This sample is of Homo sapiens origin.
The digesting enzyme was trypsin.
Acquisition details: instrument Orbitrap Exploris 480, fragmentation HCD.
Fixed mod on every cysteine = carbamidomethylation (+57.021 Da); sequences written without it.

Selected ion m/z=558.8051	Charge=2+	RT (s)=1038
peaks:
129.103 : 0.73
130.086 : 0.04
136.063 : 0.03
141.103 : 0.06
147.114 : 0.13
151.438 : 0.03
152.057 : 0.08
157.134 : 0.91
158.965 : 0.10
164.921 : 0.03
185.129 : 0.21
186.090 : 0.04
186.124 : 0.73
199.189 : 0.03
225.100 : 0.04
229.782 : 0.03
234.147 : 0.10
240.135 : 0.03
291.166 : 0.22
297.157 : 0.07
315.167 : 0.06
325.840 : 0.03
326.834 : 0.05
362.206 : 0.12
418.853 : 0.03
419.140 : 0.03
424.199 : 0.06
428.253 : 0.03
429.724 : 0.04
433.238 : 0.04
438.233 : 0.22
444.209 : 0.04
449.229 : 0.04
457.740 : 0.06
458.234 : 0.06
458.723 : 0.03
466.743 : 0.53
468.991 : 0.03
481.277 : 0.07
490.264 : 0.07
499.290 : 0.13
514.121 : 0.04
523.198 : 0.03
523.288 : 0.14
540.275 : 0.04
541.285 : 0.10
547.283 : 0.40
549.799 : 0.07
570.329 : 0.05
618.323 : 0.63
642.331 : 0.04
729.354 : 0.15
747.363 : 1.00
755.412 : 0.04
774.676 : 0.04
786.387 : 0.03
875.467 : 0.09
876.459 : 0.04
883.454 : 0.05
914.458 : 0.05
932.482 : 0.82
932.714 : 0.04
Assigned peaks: 147.114 [y(1)] | 234.147 [y(2)] | 291.166 [y(3)] | 362.206 [y(4)] | 433.238 [y(5)] | 490.264 [y(6)] | 547.283 [y(7)] | 618.323 [y(8)] | 747.363 [y(9)] | 875.467 [y(10)] | 438.233 [y(10)(2+)] | 932.482 [y(11)] | 466.743 [y(11)(2+)] | 523.288 [y(12)(2+)] | 185.129 [b(2)] | 499.290 [b(5)] | 570.329 [b(6)] | 755.412 [b(9)] | 883.454 [b(11)] | 129.103 [y(1)-H2O] | 130.086 [y(1)-NH3] | 729.354 [y(9)-H2O] | 429.724 [y(10)-NH3(2+)] | 914.458 [y(11)-H2O] | 457.740 [y(11)-H2O(2+)] | 458.234 [y(11)-NH3(2+)] | 481.277 [b(5)-H2O] | 157.134 [a(2)] | 549.799 [precursor-H2O(2+)] | 186.090 [int. AGG] | 186.124 [int. GK] | 297.157 [int. GKE-H2O] | 315.167 [int. GKE] | 428.253 [int. IGKE]
Best match: AIGKEAGGAAGSK (secure, 99%)
Calculated mass: 1115.5935 Da | Matched intensity: 87% | Cleavages seen: 12 of 12